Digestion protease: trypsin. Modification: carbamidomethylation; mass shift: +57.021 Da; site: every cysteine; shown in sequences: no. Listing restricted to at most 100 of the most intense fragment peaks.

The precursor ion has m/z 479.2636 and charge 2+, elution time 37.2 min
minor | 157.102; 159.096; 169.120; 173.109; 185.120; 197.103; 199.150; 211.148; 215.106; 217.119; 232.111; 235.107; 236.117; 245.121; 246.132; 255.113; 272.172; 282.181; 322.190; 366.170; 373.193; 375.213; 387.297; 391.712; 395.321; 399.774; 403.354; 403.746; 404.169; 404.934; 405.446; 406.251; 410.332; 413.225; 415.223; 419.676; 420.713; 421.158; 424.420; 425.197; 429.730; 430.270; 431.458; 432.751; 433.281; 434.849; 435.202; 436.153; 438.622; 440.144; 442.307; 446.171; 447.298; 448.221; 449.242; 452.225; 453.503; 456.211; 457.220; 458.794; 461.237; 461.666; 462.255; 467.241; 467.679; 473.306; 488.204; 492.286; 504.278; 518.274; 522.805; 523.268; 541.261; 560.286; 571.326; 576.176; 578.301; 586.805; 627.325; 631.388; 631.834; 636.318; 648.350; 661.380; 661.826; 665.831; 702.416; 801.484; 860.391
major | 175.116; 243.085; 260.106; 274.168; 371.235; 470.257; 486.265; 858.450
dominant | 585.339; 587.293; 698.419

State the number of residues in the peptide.
The peptide is 8 residues long.

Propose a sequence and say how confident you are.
{"VCLVDVPR": "99%"}

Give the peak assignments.
y1 = 175.116; y2 = 272.172; y3 = 371.235; y4 = 486.265; y5 = 585.339; y6 = 698.419; y7 = 858.450; y7^2 = 429.730; b2 = 260.106; b3 = 373.193; b5 = 587.293; a2 = 232.111; prec-H2O^2 = 470.257

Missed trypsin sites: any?
Missed cleavages: none.

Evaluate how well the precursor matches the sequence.
Compared with the calculated m/z (479.2629), the error amounts to +1.4 ppm.

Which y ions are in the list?
y1, y2, y3, y4, y5, y6 and y7.

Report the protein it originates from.
WD domain, G-beta repeat-containing protein (TGME49_248290, S8G9M5), residues 301 to 308.